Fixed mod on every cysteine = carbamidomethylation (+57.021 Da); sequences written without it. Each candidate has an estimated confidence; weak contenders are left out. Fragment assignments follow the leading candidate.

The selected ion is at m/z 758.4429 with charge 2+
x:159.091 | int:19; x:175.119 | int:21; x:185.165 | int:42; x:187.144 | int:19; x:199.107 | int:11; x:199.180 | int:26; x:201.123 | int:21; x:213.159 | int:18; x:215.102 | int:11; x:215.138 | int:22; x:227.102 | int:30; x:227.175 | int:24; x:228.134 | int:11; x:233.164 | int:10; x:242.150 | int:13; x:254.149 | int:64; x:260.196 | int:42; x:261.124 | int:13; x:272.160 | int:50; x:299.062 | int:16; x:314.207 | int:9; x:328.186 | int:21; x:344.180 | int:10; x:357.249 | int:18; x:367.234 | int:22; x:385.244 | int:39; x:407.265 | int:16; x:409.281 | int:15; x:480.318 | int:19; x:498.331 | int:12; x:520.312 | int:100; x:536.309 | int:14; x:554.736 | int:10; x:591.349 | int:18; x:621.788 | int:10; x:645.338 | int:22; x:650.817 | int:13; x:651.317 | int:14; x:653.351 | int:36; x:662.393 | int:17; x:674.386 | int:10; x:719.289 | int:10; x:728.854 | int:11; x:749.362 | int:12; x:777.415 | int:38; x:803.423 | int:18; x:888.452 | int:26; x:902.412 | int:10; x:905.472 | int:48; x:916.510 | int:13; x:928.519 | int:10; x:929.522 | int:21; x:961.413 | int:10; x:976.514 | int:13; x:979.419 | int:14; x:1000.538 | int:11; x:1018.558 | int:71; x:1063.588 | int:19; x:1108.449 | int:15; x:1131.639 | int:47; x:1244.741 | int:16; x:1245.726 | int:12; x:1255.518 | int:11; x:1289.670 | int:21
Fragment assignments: [(199.180, "int IL-CO"), (201.123, "int SI"), (227.175, "int IL"), (242.150, "int LQ"), (254.149, "b3-H2O"), (260.196, "y2"), (261.124, "int PY"), (272.160, "b3"), (314.207, "int SIL"), (357.249, "a4"), (367.234, "b4-H2O"), (385.244, "b4"), (480.318, "b5-H2O"), (498.331, "b5"), (520.312, "y4"), (591.349, "y5"), (662.393, "y6"), (777.415, "y7"), (888.452, "y8-NH3"), (905.472, "y8"), (1000.538, "y9-H2O"), (1018.558, "y9"), (1131.639, "y10")]
Proposed peptide: ASILLLQDAAPYLK [near certain, 99%]
PTMs: none
Formula: C71H118N16O20
Explained intensity: 53%
Bonds covered: 9 of 13
Observed mass: 1514.871 Da
Order not fixed by the main ion series: A1-I3, P11-Y12, L13-K14

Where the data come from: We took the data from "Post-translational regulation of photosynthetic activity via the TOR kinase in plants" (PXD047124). The sample under study is from Nicotiana benthamiana. The sample: material: leaf; treatment: biotin labelling; time: 30 min; extract: streptavidin enrichment of biotinylated proteins. The peptides come from proteins digested with trypsin. Spectra from Q Exactive, fragmentation method HCD.